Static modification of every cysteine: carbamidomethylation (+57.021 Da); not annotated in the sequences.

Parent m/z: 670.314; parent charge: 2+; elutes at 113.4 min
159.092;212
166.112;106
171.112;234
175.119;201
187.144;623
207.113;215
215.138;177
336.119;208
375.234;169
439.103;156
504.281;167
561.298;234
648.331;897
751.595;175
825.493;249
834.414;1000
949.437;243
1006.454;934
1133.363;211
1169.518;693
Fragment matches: 175.119 (y1 +R) | 375.234 (y3 +LS) | 504.281 (y4 +E) | 561.298 (y5 +G) | 648.331 (y6 +S) | 834.414 (y7 +W) | 949.437 (y8 +D) | 1006.454 (y9 +G) | 1169.518 (y10 +Y) | 171.112 (b2 +VA) | 336.119 (internal YGD) | 159.092 (immonium W)
Putative peptide: VAYGDWSGELSR (near certain)
Modifications: none | Molecular formula: C59H86N16O20 | Organism: Pseudomonas aeruginosa

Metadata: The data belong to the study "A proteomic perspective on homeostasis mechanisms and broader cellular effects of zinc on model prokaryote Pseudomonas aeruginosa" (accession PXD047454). Species of origin: Pseudomonas aeruginosa PAO1. The enzyme used for digestion was trypsin. Data acquired on Q Exactive.